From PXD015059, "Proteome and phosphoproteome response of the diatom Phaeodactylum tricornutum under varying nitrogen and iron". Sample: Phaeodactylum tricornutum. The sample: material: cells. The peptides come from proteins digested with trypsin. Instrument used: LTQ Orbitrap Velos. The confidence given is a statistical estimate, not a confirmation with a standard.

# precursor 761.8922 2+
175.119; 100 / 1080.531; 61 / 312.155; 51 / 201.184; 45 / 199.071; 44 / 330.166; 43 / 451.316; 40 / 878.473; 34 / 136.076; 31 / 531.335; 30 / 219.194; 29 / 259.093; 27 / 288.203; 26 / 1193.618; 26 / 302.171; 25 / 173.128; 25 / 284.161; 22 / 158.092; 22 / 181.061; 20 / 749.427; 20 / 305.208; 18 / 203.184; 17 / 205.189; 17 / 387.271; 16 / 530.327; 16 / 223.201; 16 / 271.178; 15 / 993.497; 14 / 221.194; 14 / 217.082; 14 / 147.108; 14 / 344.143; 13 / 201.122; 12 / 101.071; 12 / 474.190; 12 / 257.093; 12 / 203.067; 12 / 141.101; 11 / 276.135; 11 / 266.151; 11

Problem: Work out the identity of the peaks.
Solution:
y1	175.12
y3	387.27
y6	749.43
y7	878.47
y8	993.50
y9	1080.53
y10	1193.62
b2	217.08
b3	330.17
y1-NH3	158.09
b2-H2O	199.07
b3-H2O	312.16
a3	302.17
internal SI-CO	173.13
internal SI	201.12
internal SD	203.07
internal FQ	276.14
Imm-Q	101.07

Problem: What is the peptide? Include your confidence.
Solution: (+42.01)-SSIISDESFQLVR
How sure: confident, 98%

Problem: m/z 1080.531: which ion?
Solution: The peak at m/z 1080.531 comes from y9, that is, the last 9 residues (SDESFQLVR), charge 1+.

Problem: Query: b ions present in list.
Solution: b2 and b3.

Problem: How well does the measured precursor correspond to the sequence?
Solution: Theoretical m/z 761.8910; mass error +1.5 ppm.